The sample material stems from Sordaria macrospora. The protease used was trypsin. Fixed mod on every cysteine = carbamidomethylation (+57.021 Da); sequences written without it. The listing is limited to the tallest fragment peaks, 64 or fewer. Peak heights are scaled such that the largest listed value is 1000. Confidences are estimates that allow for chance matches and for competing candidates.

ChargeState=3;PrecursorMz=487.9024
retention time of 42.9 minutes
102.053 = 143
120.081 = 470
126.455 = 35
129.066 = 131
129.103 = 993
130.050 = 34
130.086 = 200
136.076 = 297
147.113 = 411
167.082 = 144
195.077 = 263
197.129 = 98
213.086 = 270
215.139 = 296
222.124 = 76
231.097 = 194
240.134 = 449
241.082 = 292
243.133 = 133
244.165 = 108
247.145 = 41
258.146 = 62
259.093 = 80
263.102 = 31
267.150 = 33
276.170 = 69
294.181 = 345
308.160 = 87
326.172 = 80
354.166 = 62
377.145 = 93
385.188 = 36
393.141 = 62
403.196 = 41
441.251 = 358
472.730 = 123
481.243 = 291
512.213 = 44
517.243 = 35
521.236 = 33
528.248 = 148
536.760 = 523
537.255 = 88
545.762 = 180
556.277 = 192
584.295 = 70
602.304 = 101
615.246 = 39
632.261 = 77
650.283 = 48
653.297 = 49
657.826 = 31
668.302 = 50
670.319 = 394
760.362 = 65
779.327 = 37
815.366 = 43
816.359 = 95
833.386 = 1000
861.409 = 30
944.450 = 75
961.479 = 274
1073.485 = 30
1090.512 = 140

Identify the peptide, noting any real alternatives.
EEIEKYNDFFK, firm

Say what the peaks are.
833.386 -> y6 | 129.103 -> y1-H2O | 536.760 -> y8-H2O²⁺ | 120.081 -> imm(F) | 240.134 -> internal EK-H2O | 147.113 -> y1 | 670.319 -> y5 | 441.251 -> y3 | 294.181 -> y2 | 136.076 -> imm(Y) | 215.139 -> internal EI-CO | 241.082 -> b2-H2O | 481.243 -> y7²⁺ | 961.479 -> y7 | 130.086 -> y1-NH3 | 231.097 -> a2 | 556.277 -> y4 | 545.762 -> y8²⁺ | 1090.512 -> y8 | 243.133 -> internal EI | 472.730 -> y7-NH3²⁺ | 602.304 -> y9²⁺ | 816.359 -> y6-NH3 | 377.145 -> internal NDF | 537.255 -> y8-NH3²⁺ | 259.093 -> b2 | 944.450 -> y7-NH3 | 276.170 -> y2-H2O | 393.141 -> internal YND | 258.146 -> internal EK | 354.166 -> b3-H2O | 653.297 -> y5-NH3 | 815.366 -> y6-H2O | 521.236 -> internal KYND | 263.102 -> internal DF | 657.826 -> y10-H2O²⁺ | 1073.485 -> y8-NH3

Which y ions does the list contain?
y1, y2, y3, y4, y5, y6, y7, y8 and y9.